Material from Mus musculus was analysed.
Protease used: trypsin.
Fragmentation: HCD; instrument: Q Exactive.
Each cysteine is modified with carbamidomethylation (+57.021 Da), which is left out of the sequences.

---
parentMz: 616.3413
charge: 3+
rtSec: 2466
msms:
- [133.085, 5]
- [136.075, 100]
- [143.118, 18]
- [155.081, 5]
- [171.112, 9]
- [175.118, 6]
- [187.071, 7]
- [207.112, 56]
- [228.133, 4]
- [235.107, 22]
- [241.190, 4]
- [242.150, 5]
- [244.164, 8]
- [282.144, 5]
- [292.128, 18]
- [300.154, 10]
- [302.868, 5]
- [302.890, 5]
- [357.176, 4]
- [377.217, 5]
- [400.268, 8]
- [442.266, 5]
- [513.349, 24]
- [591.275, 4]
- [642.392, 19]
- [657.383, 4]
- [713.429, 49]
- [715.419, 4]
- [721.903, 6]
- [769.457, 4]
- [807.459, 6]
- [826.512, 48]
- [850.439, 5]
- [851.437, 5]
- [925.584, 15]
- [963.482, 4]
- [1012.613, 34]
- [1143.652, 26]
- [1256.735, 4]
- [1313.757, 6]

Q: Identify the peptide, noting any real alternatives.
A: YAGLQ[Deamidated]GLMSVLAEIRPK
Confidence: confident
Close rivals: none found

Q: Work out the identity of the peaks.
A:
Y immonium: 136.075
internal GL-CO: 143.118
internal GL: 171.112
internal Q[Deamidated]G: 187.071
a_2: 207.112
b_2: 235.107
internal AGL: 242.150
y_2: 244.164
b_3: 292.128
internal GLQ[Deamidated]: 300.154
internal GLQ[Deamidated]G: 357.176
y_3: 400.268
y_4: 513.349
b_6: 591.275
y_5: 642.392
y_12(2+): 657.383
y_6: 713.429
y_13(2+): 721.903
y_7: 826.512
y_8: 925.584
y_9: 1012.613
y_10: 1143.652
y_11: 1256.735
y_12: 1313.757

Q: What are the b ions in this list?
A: b2, b3 and b6.